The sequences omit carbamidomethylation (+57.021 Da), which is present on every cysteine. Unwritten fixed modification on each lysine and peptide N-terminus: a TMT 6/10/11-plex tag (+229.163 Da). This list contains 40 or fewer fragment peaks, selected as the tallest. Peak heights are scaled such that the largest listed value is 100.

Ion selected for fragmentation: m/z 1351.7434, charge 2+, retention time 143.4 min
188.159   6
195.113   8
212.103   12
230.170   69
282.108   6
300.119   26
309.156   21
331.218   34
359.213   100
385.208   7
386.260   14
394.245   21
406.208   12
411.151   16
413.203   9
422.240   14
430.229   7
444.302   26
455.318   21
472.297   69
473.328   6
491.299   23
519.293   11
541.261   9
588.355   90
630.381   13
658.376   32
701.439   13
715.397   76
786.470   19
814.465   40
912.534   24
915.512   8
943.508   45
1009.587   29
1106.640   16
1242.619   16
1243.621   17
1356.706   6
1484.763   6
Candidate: EIWGVEPSDLQIPPPNLPKD
Est. probability: 99%
Modifications: only the fixed ones | Chemical formula: C119[13C]8H198N26[15N]2O36 | Theoretical neutral mass: 2701.4733 Da | Bonds covered: 13 of 19 | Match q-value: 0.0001 | From protein: Glycogen phosphorylase, brain form (Pygb, Q8CI94) | Location: 824-843 | Taxon: Mus musculus | Order not fixed by the main ion series: P7-D9, L10-I12, P15-N16, K19-D20
Assigned peaks: 359.213 b1, 588.355 y3, 715.397 b4, 472.297 b2, 230.170 cleaved tag, 943.508 b6, 814.465 b5, 331.218 a1, 658.376 b3, 1009.587 y7, 300.119 PSD internal, 444.302 a2, 912.534 y6, 491.299 y2, 455.318 PK internal, 309.156 PPN internal, 786.470 a5, 1243.621 b9 iso1, 1106.640 y8, 1242.619 b9, 422.240 PPNL internal, 701.439 y4, 630.381 a3, 212.103 PN internal, 406.208 PPPN internal, 519.293 PPPNL internal, 413.203 VEPS internal, 541.261 PSDLQ internal, 195.113 PP internal, 915.512 a6, 282.108 PSD-H2O internal

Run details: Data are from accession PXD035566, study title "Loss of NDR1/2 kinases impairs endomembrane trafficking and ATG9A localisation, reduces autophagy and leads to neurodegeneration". The sample comes from Mus musculus. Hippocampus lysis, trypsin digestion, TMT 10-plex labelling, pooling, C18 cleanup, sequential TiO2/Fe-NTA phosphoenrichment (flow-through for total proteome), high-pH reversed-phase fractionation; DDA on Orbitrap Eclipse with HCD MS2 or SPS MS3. Sample conditions: strain: C57BL/6J background; material: hippocampus; time: postnatal day 20; extract: total proteome (phospho-enrichment flow-through), high-pH reversed-phase fraction; tmt mix: 5 control and 5 Ndr1/2 double knockout hippocampi; fraction: high-pH fraction 4. The peptides result from digestion with trypsin. Instrument: Orbitrap Eclipse (fragmentation by HCD).